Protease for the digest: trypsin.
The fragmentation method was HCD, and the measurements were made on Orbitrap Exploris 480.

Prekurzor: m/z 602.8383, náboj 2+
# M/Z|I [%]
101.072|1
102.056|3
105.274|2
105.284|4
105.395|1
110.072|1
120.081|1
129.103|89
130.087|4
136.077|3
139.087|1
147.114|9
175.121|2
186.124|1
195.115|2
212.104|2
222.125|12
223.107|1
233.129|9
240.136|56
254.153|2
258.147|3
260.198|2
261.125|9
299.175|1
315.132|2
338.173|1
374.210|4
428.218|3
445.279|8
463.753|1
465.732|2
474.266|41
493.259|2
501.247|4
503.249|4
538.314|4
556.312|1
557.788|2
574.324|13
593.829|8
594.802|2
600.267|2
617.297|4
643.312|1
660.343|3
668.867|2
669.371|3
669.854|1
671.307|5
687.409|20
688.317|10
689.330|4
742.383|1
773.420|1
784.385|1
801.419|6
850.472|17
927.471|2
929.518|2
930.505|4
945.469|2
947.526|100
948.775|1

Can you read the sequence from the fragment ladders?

The precursor at m/z 602.8383, charge 2+, has a neutral mass of 1203.662 Da.

y ladder as read from the C-terminus, with water plus a proton (19.018) as the base:
y1 147.114: +128.096 = K
y2 260.198: +113.084 = L/I
y4 445.279: +185.081 = a mass that would fit A + N, or G + Q
y5 574.324: +129.045 = E
y6 687.409: +113.085 = L/I
y7 850.472: +163.063 = Y
y8 947.526: +97.054 = P
Step from the final y ion to the whole peptide (MH+): 257.14 = a mass that would fit E + K, or R + T

Here is the b series, read from the N-terminus and starting from a proton (1.007):
b2 258.147: +257.140 = a mass that would fit E + K, or R + T
b? 945.469: +687.322 = a gap, not read here
The whole peptide (MH+ - H2O) lies 241.19 above the last b ion, matching a mass that would fit K + L/I

Reading, N- to C-terminus: <gap 257.140>PYLE<gap 185.081>LK (unresolved stretches are given as masses). Read L as L or I.

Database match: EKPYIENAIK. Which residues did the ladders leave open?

- EK: calculated 257.138, observed 257.140
- NA: calculated 185.080, observed 185.081
Total: 1203.650 Da calculated, 1203.662 Da from the precursor.

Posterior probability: 0.99
Interpreted peaks:
- y8, 947.53
- y1-H2O, 129.10
- b2-H2O, 240.14
- y8²⁺, 474.27
- y6, 687.41
- y7, 850.47
- y5, 574.32
- y1, 147.11
- int(PY-CO), 233.13
- int(PY), 261.13
- prec-H2O²⁺, 593.83
- y4, 445.28
- y9²⁺, 538.31
- int(PYI), 374.21
- int(PYIEN), 617.30
- y1-NH3, 130.09
- y8-NH3, 930.51
- int(IENA), 428.22
- b2, 258.15
- immonium Y, 136.08
- a1, 102.06
- b8-H2O, 927.47
- b8, 945.47
- int(ENA), 315.13
- y8-H2O, 929.52
- y2, 260.20
- b6-H2O, 742.38
- int(NAI), 299.18
- y5-H2O, 556.31
- b3-NH3, 338.17